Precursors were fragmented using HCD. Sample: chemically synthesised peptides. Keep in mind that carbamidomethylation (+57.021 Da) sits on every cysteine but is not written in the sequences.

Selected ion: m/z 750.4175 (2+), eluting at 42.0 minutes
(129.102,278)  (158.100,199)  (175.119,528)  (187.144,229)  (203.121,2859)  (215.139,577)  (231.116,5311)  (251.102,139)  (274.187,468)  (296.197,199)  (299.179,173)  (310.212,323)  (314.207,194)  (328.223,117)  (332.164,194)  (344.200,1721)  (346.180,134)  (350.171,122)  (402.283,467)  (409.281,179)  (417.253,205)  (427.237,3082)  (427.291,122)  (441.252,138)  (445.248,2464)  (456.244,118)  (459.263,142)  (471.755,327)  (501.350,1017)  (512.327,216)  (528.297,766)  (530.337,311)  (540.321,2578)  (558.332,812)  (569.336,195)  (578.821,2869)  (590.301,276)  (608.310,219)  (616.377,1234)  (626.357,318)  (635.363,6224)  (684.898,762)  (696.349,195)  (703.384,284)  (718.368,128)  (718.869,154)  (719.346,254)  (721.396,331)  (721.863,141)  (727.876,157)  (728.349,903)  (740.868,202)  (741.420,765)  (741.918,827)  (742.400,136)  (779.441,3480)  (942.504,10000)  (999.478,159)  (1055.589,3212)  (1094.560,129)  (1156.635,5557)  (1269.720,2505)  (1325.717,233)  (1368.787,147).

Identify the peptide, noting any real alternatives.
- MVITIYYDVKVR [very high]

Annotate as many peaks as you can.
{"y1": 175.119, "internal-IT-28": 187.144, "a2": 203.121, "internal-IT": 215.139, "b2": 231.116, "y2": 274.187, "internal-VIT-18": 296.197, "internal-ITI-18": 310.212, "internal-VIT": 314.207, "internal-ITI": 328.223, "b3": 344.200, "y3": 402.283, "a4": 417.253, "b4-18": 427.237, "internal-VITI": 427.291, "b4": 445.248, "y7^2": 471.755, "y4": 501.350, "y8^2": 528.297, "a5": 530.337, "b5-18": 540.321, "b5": 558.332, "y9^2": 578.821, "y5": 616.377, "y10-18^2": 626.357, "y10^2": 635.363, "y11^2": 684.898, "b6-18": 703.384, "b6": 721.396, "y6": 779.441, "y7": 942.504, "b8": 999.478, "y8": 1055.589, "y9": 1156.635, "y10": 1269.720, "b11": 1325.717, "y11": 1368.787}

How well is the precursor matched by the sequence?
The computed m/z is 750.4182; the error is therefore -0.9 ppm.

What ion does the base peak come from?
m/z 942.504 is identified as y7, representing the last 7 residues (YYDVKVR), charge 1+.

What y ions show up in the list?
y1, y2, y3, y4, y5, y6, y7, y8, y9, y10 and y11.